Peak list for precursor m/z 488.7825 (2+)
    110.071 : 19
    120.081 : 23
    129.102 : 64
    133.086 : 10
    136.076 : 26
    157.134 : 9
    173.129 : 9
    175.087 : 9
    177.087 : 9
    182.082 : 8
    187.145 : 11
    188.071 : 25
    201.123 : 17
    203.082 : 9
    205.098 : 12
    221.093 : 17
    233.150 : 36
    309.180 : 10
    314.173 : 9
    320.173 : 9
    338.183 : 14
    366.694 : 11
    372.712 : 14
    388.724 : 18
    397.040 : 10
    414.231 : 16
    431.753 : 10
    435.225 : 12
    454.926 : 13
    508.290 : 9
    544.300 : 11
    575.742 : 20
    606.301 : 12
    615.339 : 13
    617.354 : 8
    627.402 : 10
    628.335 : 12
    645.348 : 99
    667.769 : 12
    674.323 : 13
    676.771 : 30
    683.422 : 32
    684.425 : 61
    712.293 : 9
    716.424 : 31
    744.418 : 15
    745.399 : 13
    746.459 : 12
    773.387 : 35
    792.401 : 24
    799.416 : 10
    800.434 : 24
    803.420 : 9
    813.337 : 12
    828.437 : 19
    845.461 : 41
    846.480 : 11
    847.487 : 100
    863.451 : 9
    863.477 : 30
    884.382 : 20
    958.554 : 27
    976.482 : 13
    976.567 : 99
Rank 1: ISHVAHVTI
Probability correct: 0.99
Mods: none; Molecular formula: C44H73N13O12; Theoretical neutral mass: 975.5502 Da; Matched intensity: 29%; Bond coverage: 7 of 8; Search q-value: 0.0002; Protein match: DNA mismatch repair protein Mlh1 (MLH1, P40692); Location: 107-115; Observed mass: 975.550 Da
Fragment ions: 110.071 [immonium H] | 173.129 [a2] | 201.123 [b2] | 233.150 [y2] | 314.173 [b6-H2O++] | 320.173 [b3-H2O] | 338.183 [b3] | 372.712 [b7++] | 388.724 [y7++] | 414.231 [b8-H2O++] | 508.290 [b5] | 617.354 [a6] | 645.348 [b6] | 716.424 [a7] | 744.418 [b7] | 845.461 [b8] | 863.477 [y8]

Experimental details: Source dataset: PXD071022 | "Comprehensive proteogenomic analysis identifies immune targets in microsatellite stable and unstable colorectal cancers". The sample is from Homo sapiens. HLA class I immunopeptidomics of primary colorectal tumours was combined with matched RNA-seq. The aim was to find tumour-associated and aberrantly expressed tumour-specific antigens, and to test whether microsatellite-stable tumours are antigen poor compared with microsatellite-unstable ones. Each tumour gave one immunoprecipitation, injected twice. A protease was not used on the sample before the peptides were measured. The mass spectrometer used for acquisition was Orbitrap Ascend.